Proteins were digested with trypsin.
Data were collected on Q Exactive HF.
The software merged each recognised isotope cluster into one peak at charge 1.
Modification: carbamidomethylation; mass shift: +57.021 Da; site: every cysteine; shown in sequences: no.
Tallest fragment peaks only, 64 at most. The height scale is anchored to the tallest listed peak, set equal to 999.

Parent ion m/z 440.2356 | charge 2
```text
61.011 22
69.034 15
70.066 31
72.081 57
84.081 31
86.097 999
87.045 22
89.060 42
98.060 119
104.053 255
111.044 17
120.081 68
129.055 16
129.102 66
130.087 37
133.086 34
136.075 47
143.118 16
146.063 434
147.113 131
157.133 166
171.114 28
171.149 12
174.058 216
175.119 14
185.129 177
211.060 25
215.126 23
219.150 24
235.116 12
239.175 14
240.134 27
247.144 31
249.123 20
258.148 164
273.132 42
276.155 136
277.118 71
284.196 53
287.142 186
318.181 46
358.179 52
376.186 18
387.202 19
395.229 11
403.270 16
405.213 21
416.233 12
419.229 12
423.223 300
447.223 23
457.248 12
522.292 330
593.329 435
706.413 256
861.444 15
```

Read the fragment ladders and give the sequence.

The precursor's neutral mass is 878.457 Da, given m/z 440.2356 and charge 2+.

Starting from water plus a proton (19.018), the y series reads from the C-terminus:
y1 147.113: +128.095 = K
y2 276.155: +129.042 = E
y3 423.223: +147.068 = F
y4 522.292: +99.069 = V
y5 593.329: +71.037 = A
y6 706.413: +113.084 = L/I
Interval from the last y ion to the full peptide (MH+): 173.05 = M with the terminal +42.01

Here is the b series, read from the N-terminus and starting from a proton (1.007):
b1 174.058: +173.051 = M with the terminal +42.01
b2 287.142: +113.084 = L/I
b3 358.179: +71.037 = A
b4 457.248: +99.069 = V
Gap from the last b ion to MH+ - H2O: 404.21 = an unassigned stretch

The matched peptide is (+42.01)-MLAVFEK, calculated mass 878.457 Da. The mass differences alone cannot distinguish L from I.

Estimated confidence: 99%
Annotated peaks: 72.081 V immonium | 84.081 K-NH3 immonium | 86.097 L/I immonium | 104.053 M immonium | 120.081 F immonium | 129.102 y1-H2O | 130.087 y1-NH3 | 143.118 int. AV-CO | 146.063 a1 | 147.113 y1 | 157.133 int. LA-CO | 171.114 int. AV | 174.058 b1 | 185.129 int. LA | 219.150 int. VF-CO | 247.144 int. VF | 249.123 int. FE-CO | 258.148 y2-H2O | 276.155 y2 | 277.118 int. FE | 284.196 int. LAV | 287.142 b2 | 318.181 int. AVF | 358.179 b3 | 376.186 int. VFE | 405.213 y3-H2O | 423.223 y3 | 447.223 int. AVFE | 457.248 b4 | 522.292 y4 | 593.329 y5 | 706.413 y6